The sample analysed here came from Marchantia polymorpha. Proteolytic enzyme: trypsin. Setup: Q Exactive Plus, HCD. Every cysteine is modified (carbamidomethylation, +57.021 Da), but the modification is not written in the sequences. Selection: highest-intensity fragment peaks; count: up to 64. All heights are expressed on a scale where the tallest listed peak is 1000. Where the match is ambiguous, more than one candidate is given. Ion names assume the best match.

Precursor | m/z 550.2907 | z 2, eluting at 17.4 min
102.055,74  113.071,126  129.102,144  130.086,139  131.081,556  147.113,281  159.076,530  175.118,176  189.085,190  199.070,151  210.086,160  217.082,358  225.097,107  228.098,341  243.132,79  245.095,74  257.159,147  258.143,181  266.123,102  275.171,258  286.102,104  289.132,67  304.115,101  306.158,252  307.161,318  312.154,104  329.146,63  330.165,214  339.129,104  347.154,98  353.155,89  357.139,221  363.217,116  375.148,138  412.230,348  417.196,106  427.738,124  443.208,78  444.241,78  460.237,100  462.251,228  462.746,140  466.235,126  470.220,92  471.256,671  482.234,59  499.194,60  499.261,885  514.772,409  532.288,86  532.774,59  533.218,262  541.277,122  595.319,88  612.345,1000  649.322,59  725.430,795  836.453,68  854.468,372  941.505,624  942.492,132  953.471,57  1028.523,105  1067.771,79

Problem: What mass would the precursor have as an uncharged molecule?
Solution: 1098.567 Da, which is the difference m/z − 1.00728 multiplied by 2.

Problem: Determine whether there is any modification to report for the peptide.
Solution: Modifications to report: none.

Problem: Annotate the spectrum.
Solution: 147.11 [y1], 275.17 [y2], 412.23 [y3], 499.26 [y4], 612.35 [y5], 725.43 [y6], 363.22 [y6^2+], 854.47 [y7], 427.74 [y7^2+], 941.51 [y8], 471.26 [y8^2+], 514.77 [y9^2+], 159.08 [b2], 375.15 [b4], 953.47 [b9], 129.10 [y1-H2O], 130.09 [y1-NH3], 257.16 [y2-H2O], 258.14 [y2-NH3], 482.23 [y4-NH3], 595.32 [y5-NH3], 836.45 [y7-H2O], 462.25 [y8-H2O^2+], 462.75 [y8-NH3^2+], 228.10 [b3-H2O], 357.14 [b4-H2O], 470.22 [b5-H2O], 131.08 [a2], 347.15 [a4], 189.09 [int(SE-CO)], 199.07 [int(SE-H2O)], 217.08 [int(SE)], 225.10 [int(SH)], 243.13 [int(EL)], 266.12 [int(HQ)], 286.10 [int(SSE-H2O)], 304.12 [int(SSE)], 312.15 [int(SEL-H2O)], 330.17 [int(SEL)], 353.16 [int(SHQ)], 417.20 [int(SSEL)], 102.06 [imm(E)]

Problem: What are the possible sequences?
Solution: {"ASSELLSHQK": 0.99}

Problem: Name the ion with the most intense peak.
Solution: m/z 612.345 is due to y5, that is, the last 5 residues (LSHQK), charge 1+.

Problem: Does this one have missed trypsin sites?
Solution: Missed sites: 0.

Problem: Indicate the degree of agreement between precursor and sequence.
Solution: Error in ppm: -0.1 (calculated m/z 550.2907).